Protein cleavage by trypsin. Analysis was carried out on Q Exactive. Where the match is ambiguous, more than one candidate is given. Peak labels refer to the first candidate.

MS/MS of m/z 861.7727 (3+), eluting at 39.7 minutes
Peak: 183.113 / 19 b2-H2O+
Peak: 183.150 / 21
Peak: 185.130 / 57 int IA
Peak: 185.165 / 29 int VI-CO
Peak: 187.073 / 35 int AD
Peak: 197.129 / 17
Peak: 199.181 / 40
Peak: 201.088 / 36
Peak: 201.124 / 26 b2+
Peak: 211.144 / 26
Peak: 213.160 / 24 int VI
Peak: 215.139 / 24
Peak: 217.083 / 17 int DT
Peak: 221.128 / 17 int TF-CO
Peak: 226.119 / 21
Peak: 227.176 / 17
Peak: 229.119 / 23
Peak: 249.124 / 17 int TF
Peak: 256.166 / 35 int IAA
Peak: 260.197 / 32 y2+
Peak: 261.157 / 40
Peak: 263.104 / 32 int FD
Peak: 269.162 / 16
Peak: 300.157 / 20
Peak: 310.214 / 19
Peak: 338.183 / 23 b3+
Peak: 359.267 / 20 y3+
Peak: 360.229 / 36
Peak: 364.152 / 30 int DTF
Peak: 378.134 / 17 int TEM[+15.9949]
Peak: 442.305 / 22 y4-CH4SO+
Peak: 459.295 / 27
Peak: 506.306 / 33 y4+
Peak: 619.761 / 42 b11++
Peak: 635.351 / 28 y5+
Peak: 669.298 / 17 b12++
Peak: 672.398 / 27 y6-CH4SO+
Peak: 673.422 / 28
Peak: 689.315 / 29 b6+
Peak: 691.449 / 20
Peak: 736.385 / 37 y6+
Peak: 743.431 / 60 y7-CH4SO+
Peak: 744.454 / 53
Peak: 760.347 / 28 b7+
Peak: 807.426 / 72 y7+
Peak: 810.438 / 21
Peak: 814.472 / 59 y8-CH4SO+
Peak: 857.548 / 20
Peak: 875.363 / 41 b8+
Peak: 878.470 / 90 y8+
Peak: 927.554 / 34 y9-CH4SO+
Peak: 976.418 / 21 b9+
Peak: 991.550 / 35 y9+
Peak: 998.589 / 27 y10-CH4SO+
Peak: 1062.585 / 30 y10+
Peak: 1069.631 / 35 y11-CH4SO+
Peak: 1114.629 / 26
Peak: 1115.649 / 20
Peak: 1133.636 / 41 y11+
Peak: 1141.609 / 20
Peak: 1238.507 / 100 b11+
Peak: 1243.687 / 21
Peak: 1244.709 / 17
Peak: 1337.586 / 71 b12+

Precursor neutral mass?
The expression (m/z − 1.00728) × 3 evaluates to 2582.296 Da.

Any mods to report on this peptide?
Yes, the peptide is modified: oxidation on M21.

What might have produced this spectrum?
LSHMGYADTFDVIAALAATEM[+15.9949]VLK (confident)

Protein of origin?
Serine-glyoxylate transaminase (sgaA, A0A0K2GGS4), residues 335 to 358.

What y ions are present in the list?
y2, y3, y4, y5, y6, y7, y8, y9, y10 and y11.

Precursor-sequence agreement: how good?
m/z (calc) = 861.7660; error = +7.8 ppm.